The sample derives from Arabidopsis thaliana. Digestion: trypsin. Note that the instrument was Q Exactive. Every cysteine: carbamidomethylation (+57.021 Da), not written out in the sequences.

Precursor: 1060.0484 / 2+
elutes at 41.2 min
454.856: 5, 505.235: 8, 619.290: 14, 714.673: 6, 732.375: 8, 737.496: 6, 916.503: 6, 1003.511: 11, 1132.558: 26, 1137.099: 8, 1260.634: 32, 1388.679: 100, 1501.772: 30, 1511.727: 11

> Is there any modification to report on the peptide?
No, none to report.

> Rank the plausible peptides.
1. IFVEELGAQESALLNCTPK: 0.90

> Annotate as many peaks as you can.
y13	1388.679
y11	1260.634
y14	1501.772
y10	1132.558
y5	619.290
y9	1003.511
y6	732.375
y4	505.235
y8	916.503

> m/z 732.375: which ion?
What appears at m/z 732.375 is y6, namely the last 6 residues (LNCTPK), charge 1+.

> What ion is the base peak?
m/z 1388.679 is identified as y13, representing the last 13 residues (GAQESALLNCTPK), charge 1+.